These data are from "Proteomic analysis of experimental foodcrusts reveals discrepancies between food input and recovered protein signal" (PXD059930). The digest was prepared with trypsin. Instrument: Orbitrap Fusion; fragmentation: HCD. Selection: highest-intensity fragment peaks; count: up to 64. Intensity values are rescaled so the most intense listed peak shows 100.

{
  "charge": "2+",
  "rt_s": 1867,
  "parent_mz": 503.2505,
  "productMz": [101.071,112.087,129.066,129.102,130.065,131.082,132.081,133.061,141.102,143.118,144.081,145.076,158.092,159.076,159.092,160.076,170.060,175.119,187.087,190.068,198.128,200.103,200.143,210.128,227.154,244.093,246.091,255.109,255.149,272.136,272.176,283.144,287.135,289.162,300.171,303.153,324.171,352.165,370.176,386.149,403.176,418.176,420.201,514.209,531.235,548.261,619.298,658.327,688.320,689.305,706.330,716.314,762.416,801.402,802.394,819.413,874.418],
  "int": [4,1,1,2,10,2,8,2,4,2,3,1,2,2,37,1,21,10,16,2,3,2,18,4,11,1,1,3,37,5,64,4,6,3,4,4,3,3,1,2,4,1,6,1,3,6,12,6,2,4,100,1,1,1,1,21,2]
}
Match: WISAQMNR
Estimated probability: 99%
Elemental formula: C43H68N14O12S; Calculated mass: 1004.4862 Da; Precursor mass error: +0.3 ppm; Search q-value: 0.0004; Species: Beta vulgaris
Matched peaks:
- y1, 175.119
- y2, 289.162
- y3, 420.201
- y4, 548.261
- y5, 619.298
- y6, 706.330
- y7, 819.413
- b2, 300.171
- y1-17, 158.092
- y2-17, 272.136
- y3-17, 403.176
- y4-17, 531.235
- y6-18, 688.320
- y6-17, 689.305
- y7-18, 801.402
- y7-17, 802.394
- a2, 272.176
- int SA-28, 131.082
- int SA, 159.076
- int AQ, 200.103
- int MN, 246.091
- int SAQ, 287.135
- int SAQM, 418.176
- imm. Q, 101.071
- imm. R-17, 112.087
- imm. W, 159.092